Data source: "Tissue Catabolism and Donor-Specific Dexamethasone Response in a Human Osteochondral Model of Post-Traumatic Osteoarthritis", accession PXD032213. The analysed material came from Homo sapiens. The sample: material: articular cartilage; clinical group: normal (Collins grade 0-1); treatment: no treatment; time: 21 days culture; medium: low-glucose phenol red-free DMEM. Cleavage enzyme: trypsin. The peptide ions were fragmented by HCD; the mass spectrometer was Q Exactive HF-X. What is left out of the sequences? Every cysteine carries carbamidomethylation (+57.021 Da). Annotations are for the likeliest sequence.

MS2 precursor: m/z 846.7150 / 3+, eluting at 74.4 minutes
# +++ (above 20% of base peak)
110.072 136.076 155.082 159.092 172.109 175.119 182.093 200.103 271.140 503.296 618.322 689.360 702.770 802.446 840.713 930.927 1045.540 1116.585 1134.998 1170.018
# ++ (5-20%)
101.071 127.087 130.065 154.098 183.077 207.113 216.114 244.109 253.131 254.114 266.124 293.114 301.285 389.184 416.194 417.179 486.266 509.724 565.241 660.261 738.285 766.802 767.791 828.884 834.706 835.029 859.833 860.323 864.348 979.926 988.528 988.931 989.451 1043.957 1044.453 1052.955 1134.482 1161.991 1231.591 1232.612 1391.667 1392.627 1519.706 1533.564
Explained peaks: y1 at 175.119 | y4 at 503.296 | y5 at 618.322 | y6 at 689.360 | y7 at 802.446 | y8 at 988.528 | y9 at 1045.540 | y10 at 1116.585 | y13 at 1519.706 | y14++ at 828.884 | y16++ at 930.927 | y18++ at 1052.955 | y19++ at 1134.482 | y20++ at 1170.018 | b2 at 200.103 | b3 at 271.140 | y4-NH3 at 486.266 | y17-NH3++ at 979.926 | y18-H2O++ at 1043.957 | y18-NH3++ at 1044.453 | b2-H2O at 182.093 | b2-NH3 at 183.077 | b3-H2O at 253.131 | b3-NH3 at 254.114 | b4-H2O at 416.194 | b4-NH3 at 417.179 | b6-H2O at 660.261 | b8-H2O at 864.348 | b10-H2O++ at 565.241 | b12-H2O++ at 702.770 | b13-H2O++ at 738.285 | b14-NH3 at 1533.564 | b14-H2O++ at 766.802 | b15-H2O++ at 859.833 | b15-NH3++ at 860.323 | a1 at 101.071 | a2 at 172.109 | precursor-H2O+++ at 840.713 | internal-GW-CO at 216.114 | internal-GW at 244.109 | internal-HQ at 266.124 | internal-YE at 293.114 | immonium H at 110.072 | immonium Y at 136.076 | immonium W at 159.092
Peptide: QAAYEDGFHQCDAGWLADQTVR (99%)
Modifications: only the fixed ones
Elemental formula: C109H156N32O37S
Backbone bonds with an ion: 14 of 21
Taxon: Homo sapiens
Order not shown by the fragments: Q1-A2, E5-D6, G7-F8, Q10-D12, Q19-V21